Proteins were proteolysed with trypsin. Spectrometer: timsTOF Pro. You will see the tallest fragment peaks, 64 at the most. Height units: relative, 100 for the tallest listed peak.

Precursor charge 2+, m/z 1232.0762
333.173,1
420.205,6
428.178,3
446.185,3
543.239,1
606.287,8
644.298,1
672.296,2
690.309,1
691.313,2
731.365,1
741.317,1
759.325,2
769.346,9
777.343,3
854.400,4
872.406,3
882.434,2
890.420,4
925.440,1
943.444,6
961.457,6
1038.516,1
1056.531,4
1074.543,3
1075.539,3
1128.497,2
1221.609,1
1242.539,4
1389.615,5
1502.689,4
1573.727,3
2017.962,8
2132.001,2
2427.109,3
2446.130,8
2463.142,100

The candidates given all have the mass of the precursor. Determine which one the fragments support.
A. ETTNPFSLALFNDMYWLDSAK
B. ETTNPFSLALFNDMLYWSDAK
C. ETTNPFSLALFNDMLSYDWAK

Candidate B: ETTNPFSLALFNDMLYWSDAK. Number of matched b and y ions: 17 for A, 20 for B and 17 for C.

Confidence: near certain
Assignments: y3+ = 333.173, y4+ = 420.205, b4-H2O+ = 428.178, b4+ = 446.185, b5+ = 543.239, y5+ = 606.287, b6-H2O+ = 672.296, b6+ = 690.309, b7-H2O+ = 759.325, y6+ = 769.346, b7+ = 777.343, b8-H2O+ = 872.406, y7+ = 882.434, b8+ = 890.420, b9-H2O+ = 943.444, b9+ = 961.457, b10-H2O+ = 1056.531, b10+ = 1074.543, b10+ isotope = 1075.539, y9+ = 1128.497, b11+ = 1221.609, y10+ = 1242.539, y11+ = 1389.615, y12+ = 1502.689, y13+ = 1573.727, y17+ = 2017.962, y18+ = 2132.001, p+ = 2463.142